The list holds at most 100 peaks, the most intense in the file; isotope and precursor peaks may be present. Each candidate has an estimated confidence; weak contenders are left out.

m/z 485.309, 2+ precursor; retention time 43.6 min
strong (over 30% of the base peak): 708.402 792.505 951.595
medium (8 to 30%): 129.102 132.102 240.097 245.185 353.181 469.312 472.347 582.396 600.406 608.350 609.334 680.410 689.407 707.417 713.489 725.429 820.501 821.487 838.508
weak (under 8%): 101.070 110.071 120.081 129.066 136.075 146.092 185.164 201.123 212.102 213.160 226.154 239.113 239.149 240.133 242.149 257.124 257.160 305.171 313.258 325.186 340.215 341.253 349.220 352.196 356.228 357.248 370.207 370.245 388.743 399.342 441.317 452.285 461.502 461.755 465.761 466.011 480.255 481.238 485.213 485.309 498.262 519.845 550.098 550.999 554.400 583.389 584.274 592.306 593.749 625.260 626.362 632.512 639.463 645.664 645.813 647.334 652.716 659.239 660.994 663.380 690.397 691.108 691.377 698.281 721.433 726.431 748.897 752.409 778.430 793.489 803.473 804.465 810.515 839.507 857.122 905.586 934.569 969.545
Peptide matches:
1. QQIQKVIL (0.99)
Mods: none
Elemental formula: C44H80N12O12
Theoretical neutral mass: 968.6019 Da
Bonds covered: 6 of 7
Protein: Eukaryotic initiation factor 4A-II (EIF4A2, Q3SZ65)
Position in protein: 115-122
Species: Bos taurus
Peak annotations: 101.07 -> a1 | 132.10 -> y1 | 185.16 -> internal VI-CO | 213.16 -> internal VI | 239.11 -> b2-H2O | 240.10 -> b2-NH3 | 242.15 -> internal QI | 245.19 -> y2 | 257.12 -> b2 | 257.16 -> internal QK | 305.17 -> b5-NH3++ | 341.25 -> internal KVI | 352.20 -> b3-H2O | 353.18 -> b3-NH3 | 356.23 -> internal QKV | 357.25 -> y6++ | 370.21 -> b3 | 370.25 -> internal IQK | 469.31 -> internal IQKV | 472.35 -> y4 | 480.26 -> b4-H2O | 481.24 -> b4-NH3 | 485.31 -> p++ | 498.26 -> b4 | 600.41 -> y5 | 608.35 -> b5-H2O | 609.33 -> b5-NH3 | 626.36 -> b5 | 707.42 -> b6-H2O | 708.40 -> b6-NH3 | 713.49 -> y6 | 725.43 -> b6 | 726.43 -> b6 isotope | 810.52 -> a7 | 820.50 -> b7-H2O | 821.49 -> b7-NH3 | 838.51 -> b7 | 839.51 -> b7 isotope

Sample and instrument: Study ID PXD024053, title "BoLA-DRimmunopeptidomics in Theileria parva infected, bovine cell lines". The sample derives from Bos taurus. Data were acquired on peptides that had not been treated with a protease.